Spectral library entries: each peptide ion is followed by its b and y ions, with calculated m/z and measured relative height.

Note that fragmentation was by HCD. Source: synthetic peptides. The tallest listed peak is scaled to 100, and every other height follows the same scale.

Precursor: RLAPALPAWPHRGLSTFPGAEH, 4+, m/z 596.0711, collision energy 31
156.077  53 y1
219.645  2 b4²⁺
255.619  15 y5²⁺
285.119  9 y2
311.705  3 b6²⁺
329.153  2 y6²⁺
341.230  10 b3
356.156  4 y3
360.232  8 b7²⁺
395.750  2 b8²⁺
413.178  5 y4
469.237  7 y13³⁺
488.790  3 b9²⁺
509.319  92 b5
510.231  50 y5
531.264  6 y14³⁺
541.979  1 b15³⁺
575.662  2 b16³⁺
586.296  2 y11²⁺
587.294  30 y16³⁺
622.404  100 b6
624.988  2 y17³⁺
654.826  10 y12²⁺
657.299  5 y6
703.352  97 y13²⁺
758.347  2 y7
790.493  35 b8
796.392  20 y14²⁺
831.910  13 y15²⁺
845.379  2 y8
862.989  3 b16²⁺
880.437  33 y16²⁺
936.523  4 b17²⁺
976.573  5 b9
1015.484  1 y10
1405.697  2 y13

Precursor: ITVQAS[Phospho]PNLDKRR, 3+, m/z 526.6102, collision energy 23
175.119  2 y1
215.139  30 b2
230.161  5 y3²⁺
442.266  3 b4
449.764  12 y7²⁺
459.315  4 y3
533.264  6 y8²⁺
568.782  22 y9²⁺
624.305  16 b11²⁺
632.812  34 y10²⁺
682.346  100 y11²⁺
732.870  65 y12²⁺
898.522  2 y7

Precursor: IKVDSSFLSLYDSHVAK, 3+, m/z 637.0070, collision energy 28
147.113  14 y1
218.150  11 y2
242.186  23 b2
341.255  3 b3
389.211  4 b7²⁺
410.203  22 y7²⁺
456.282  4 b4
466.745  17 y8²⁺
489.269  12 b9²⁺
510.261  6 y9²⁺
541.309  27 y5
566.803  5 y10²⁺
630.346  7 b6
656.336  52 y6
727.370  14 y13²⁺
777.414  49 b7
784.883  13 y14²⁺
819.400  100 y7
834.417  70 y15²⁺
846.436  11 b15²⁺
881.954  6 b16²⁺
890.498  18 b8
898.465  16 y16²⁺
932.484  42 y8
977.530  30 b9
1019.516  76 y9
1090.614  5 b10
1132.600  16 y10
1279.668  4 y11

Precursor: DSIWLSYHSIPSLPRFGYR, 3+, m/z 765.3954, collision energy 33
175.119  9 y1
203.066  6 b2
316.150  16 b3
338.182  2 y2
398.217  3 y6²⁺
502.230  17 b4
542.272  3 y4
546.801  22 y9²⁺
603.343  10 y10²⁺
615.314  4 b5
646.859  38 y11²⁺
698.373  5 y5
715.389  53 y12²⁺
795.426  2 y6
796.920  31 y13²⁺
840.436  100 y14²⁺
896.978  53 y15²⁺
990.018  43 y16²⁺
1002.468  1 b8
1046.560  3 y17²⁺
1089.500  2 b9
1092.595  10 y9
1292.711  1 y11

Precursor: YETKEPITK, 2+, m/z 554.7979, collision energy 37
147.113  32 y1
248.160  69 y2
293.113  48 b2
358.221  5 y6²⁺
361.245  5 y3
374.679  4 b6²⁺
394.161  6 b3
408.745  17 y7²⁺
458.297  100 y4
473.266  4 y8²⁺
522.256  4 b4
587.340  22 y5
651.298  16 b5
715.435  14 y6
748.351  4 b6
816.483  41 y7
861.435  4 b7
945.525  9 y8

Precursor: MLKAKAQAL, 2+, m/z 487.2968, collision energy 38
132.102  66 y1
203.139  48 y2
245.132  36 b2
331.198  10 y3
365.235  28 y7²⁺
402.235  6 y4
421.777  11 y8²⁺
444.264  38 b4
530.330  35 y5
601.367  67 y6
643.396  9 b6
729.462  100 y7
842.546  25 y8

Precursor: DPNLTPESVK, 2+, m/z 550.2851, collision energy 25
147.113  7 y1
213.087  15 b2
246.181  2 y2
327.130  32 b3
333.213  7 y3
440.214  32 b4
444.245  6 y8²⁺
462.256  3 y4
492.772  41 y9²⁺
541.262  40 b5
559.309  73 y5
660.356  100 y6
773.440  31 y7
887.483  32 y8

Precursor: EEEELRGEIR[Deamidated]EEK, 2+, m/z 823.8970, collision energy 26
147.113  34 y1
259.092  17 b2
276.155  78 y2
405.198  100 y3
562.283  15 y4
565.812  19 y9²⁺
621.802  4 b10²⁺
630.333  17 y10²⁺
675.367  7 y5
694.854  45 y11²⁺
750.844  18 b12²⁺
759.376  35 y12²⁺
786.363  15 b6
861.431  8 y7
972.427  22 b8
1085.511  31 b9
1242.596  17 b10
1371.639  33 b11
1500.681  21 b12

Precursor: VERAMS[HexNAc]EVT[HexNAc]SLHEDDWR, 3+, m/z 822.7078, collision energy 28
175.119  3 y1
361.198  100 y2
429.180  7 y6²⁺
476.225  11 y3
591.252  4 y4
720.295  7 y5
857.354  12 y6
1053.463  1 b15²⁺
1057.470  1 y8

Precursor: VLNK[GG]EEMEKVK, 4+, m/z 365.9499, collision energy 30
147.113  100 y1
213.160  27 b2
246.181  38 y2
317.683  17 y5²⁺
374.276  44 y3
446.726  13 y7²⁺
503.319  72 y4
567.795  62 y8²⁺
624.816  27 y9²⁺
634.359  68 y5
763.402  52 y6
892.444  63 y7

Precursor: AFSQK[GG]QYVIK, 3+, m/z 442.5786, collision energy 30
147.113  100 y1
219.113  55 b2
260.197  85 y2
306.145  5 b3
359.265  36 y3
446.766  10 y6²⁺
510.795  10 y7²⁺
522.329  69 y4
554.311  53 y8²⁺
627.846  6 y9²⁺
650.387  49 y5
676.341  6 b5
892.525  62 y6